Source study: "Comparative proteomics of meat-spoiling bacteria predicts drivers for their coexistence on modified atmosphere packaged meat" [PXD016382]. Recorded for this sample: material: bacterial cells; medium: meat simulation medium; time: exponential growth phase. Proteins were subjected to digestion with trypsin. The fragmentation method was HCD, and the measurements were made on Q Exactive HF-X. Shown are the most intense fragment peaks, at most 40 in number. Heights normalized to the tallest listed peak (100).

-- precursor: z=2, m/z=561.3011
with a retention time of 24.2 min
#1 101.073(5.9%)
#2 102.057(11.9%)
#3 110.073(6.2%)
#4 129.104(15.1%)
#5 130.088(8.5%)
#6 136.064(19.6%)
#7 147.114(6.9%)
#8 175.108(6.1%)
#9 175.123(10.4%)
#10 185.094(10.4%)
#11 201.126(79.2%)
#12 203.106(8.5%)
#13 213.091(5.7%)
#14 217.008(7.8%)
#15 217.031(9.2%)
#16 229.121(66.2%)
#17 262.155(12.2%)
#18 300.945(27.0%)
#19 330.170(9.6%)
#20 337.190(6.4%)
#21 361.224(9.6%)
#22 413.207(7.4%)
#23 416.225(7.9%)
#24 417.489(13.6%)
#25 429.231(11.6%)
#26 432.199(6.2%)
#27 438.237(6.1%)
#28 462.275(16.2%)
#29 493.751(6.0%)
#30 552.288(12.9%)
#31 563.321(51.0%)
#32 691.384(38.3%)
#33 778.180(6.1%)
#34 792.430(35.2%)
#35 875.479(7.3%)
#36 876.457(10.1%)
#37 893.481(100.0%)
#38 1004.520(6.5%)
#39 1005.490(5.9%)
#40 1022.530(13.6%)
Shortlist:
1. VETTQTTVSR (confident)
Modified residues: none; Elemental formula: C45H80N14O19; Error: +13.6 ppm; Explained intensity: 75%; Bonds covered: 9 of 9; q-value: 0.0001; Observed mass: 1120.588 Da; Stretches of unproven order: none
Peak labels: y1 (175.123), y2 (262.155), y3 (361.224), y4 (462.275), y5 (563.321), y6 (691.384), y7 (792.430), y8 (893.481), y9 (1022.530), b2 (229.121), b3 (330.170), y6-H2O++ (337.190), y8-H2O (875.479), y8-NH3 (876.457), y8-H2O++ (438.237), y9-H2O (1004.520), y9-NH3 (1005.490), b4-H2O (413.207), a2 (201.126), internal TT-H2O (185.094), internal TT (203.106), imm(Q) (101.073), imm(E) (102.057)